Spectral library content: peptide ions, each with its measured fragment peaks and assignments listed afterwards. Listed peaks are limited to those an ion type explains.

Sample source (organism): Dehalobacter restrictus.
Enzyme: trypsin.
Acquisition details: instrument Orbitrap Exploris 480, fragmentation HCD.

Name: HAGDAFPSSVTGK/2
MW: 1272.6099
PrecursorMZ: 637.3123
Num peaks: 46
110.071 100 immonium H
120.081 5 immonium F
129.102 23 y1-H2O
130.086 11 y1-NH3
147.113 17 y1
181.108 36 a2
186.124 8 y2-H2O
187.108 3 y2-NH3
204.134 28 y2
209.103 71 b2
244.093 4 AGD internal
248.114 5 b3-H2O
254.114 5 PSS-H2O internal
272.124 3 PSS internal
287.171 3 y3-H2O
305.182 36 y3
371.192 3 PSSV internal
381.152 14 b4
404.250 7 y4
424.193 3 a5
426.685 4 b9-H2O^2
452.189 12 b5
472.240 4 PSSVT internal
491.282 7 y5
571.260 11 a6
578.315 3 y6
581.246 3 b6-H2O
599.256 50 b6
628.306 9 parent-H2O^2
657.357 6 y7-H2O
675.367 51 y7
765.331 5 b8-H2O
783.342 4 b8
822.436 9 y8
852.362 12 b9-H2O
870.373 11 b9
893.470 9 y9
941.446 4 a10
951.430 6 b10-H2O
969.443 8 b10
1008.499 4 y10
1052.476 3 b11-H2O
1065.520 34 y11
1070.493 4 b11
1127.512 3 b12
1136.557 22 y12
ID confidence: confident

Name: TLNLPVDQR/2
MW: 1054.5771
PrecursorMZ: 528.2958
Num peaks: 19
175.119 10 y1
183.149 7 LP-CO internal
187.144 83 a2
200.139 18 LN-CO internal
211.144 6 LP internal
215.139 29 b2
228.135 17 LN internal
303.178 54 y2
307.667 8 y5^2
311.172 4 b3-H2O
312.155 3 b3-NH3
329.182 30 b3
418.205 4 y3
517.273 4 y4
597.299 7 y5-NH3
614.325 100 y5
727.410 15 y6
824.426 10 y7-NH3
841.452 53 y7
ID confidence: confident

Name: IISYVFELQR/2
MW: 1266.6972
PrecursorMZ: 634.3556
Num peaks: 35
120.081 9 immonium F
136.076 8 immonium Y
173.129 2 IS-CO internal
175.119 10 y1
183.113 1 IS-H2O internal
199.180 57 a2
201.123 5 IS internal
223.108 8 SY-CO internal
227.176 19 b2
235.144 2 YV-CO internal
242.150 1 LQ internal
251.103 7 SY internal
263.139 1 YV internal
277.119 2 FE internal
286.153 3 y2-NH3
296.197 6 b3-H2O
303.178 3 y2
314.208 6 b3
346.176 2 ISY-H2O internal
350.171 5 SYV internal
364.187 2 ISY internal
376.187 1 VFE internal
399.235 2 y3-NH3
416.262 8 y3
459.260 2 b4-H2O
463.256 2 ISYV internal
545.304 7 y4
675.344 2 y5-NH3
692.372 33 y5
791.441 24 y6
954.505 15 y7
1023.527 2 y8-H2O
1024.518 2 y8-NH3
1041.536 100 y8
1154.621 8 y9
ID confidence: confident